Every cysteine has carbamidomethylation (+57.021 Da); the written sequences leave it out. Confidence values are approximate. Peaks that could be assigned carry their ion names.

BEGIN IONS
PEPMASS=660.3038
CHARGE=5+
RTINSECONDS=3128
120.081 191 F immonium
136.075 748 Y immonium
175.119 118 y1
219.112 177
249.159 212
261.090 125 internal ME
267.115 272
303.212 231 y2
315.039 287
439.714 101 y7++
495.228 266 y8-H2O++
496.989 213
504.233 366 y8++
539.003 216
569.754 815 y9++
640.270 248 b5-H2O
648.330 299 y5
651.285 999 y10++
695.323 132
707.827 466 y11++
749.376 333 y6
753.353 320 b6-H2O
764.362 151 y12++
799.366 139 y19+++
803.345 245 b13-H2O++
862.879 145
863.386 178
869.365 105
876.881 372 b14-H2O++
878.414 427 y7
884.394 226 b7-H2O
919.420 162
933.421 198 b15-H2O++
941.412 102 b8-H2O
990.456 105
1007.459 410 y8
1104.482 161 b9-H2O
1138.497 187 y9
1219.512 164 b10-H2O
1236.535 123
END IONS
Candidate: EDYIHLMGYDKEEFILYMEETSEEKR
Conf.: good
Mods: none
Theoretical neutral mass: 3296.4893 Da
Error: -2.0 ppm
Bond coverage: 11 of 25
Taxon: Homo sapiens

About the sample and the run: The analysed material came from Homo sapiens. The peptides result from digestion with trypsin. Ion dissociation was performed by HCD.